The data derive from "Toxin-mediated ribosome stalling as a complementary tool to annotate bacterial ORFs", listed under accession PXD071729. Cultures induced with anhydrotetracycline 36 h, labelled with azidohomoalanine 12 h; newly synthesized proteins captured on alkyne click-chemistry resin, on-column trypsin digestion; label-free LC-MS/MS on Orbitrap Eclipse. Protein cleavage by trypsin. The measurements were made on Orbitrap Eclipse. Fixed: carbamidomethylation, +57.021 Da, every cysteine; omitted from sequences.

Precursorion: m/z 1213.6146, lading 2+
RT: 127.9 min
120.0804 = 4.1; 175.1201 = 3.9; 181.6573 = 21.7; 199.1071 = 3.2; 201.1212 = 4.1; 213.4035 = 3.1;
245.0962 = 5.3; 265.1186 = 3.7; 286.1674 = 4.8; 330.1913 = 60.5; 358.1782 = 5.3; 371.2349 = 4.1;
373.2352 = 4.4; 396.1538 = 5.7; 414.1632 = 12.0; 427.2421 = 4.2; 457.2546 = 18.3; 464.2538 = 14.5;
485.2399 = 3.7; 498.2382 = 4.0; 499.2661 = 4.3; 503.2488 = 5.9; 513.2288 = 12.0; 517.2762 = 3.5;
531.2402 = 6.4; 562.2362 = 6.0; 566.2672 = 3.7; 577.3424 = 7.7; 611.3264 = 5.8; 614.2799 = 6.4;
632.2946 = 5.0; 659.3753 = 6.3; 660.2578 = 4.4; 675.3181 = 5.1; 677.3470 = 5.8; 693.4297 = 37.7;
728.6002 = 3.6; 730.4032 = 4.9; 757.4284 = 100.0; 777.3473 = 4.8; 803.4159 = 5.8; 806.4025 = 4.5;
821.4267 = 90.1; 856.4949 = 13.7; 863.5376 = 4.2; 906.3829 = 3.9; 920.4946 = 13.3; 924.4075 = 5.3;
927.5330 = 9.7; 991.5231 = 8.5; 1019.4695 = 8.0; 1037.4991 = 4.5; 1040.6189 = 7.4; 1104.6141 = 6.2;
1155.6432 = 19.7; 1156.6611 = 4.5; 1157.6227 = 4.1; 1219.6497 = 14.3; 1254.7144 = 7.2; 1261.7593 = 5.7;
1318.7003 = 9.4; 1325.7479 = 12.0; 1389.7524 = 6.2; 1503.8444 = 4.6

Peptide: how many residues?
Length: 23 residues.

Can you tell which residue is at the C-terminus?
Lysine [K].

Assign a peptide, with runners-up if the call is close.
1. GSGTEVTYELAVDLAVPM(ox)IGM(ox)LK: almost certain, 99%

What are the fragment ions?
358.1782 [int. PM(ox)I] | 414.1632 [b5-H2O+] | 464.2538 [y4+] | 503.2488 [a6+] | 513.2288 [b6-H2O+] | 531.2402 [b6+] | 562.2362 [int. PM(ox)IGM(ox)] | 577.3424 [y5+] | 614.2799 [b7-H2O+] | 632.2946 [b7+] | 675.3181 [int. PM(ox)IGM(ox)L] | 757.4284 [y7-CH4SO+] | 777.3473 [b8-H2O+] | 821.4267 [y7+] | 856.4949 [y8-CH4SO+] | 906.3829 [b9-H2O+] | 920.4946 [y8+] | 924.4075 [b9+] | 927.5330 [y9-CH4SO+] | 991.5231 [y9+] | 1019.4695 [b10-H2O+] | 1037.4991 [b10+] | 1040.6189 [y10-CH4SO+] | 1104.6141 [y10+] | 1155.6432 [y11-CH4SO+] | 1219.6497 [y11+] | 1254.7144 [y12-CH4SO+] | 1318.7003 [y12+] | 1325.7479 [y13-CH4SO+] | 1389.7524 [y13+]

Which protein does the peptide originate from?
Conserved protein TB16.3 (TB16.3, O53519), residues 101 to 123.

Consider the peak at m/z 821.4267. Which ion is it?
Identity of m/z 821.4267: y7+ - the last 7 residues (PMIGMLK), charge 1+.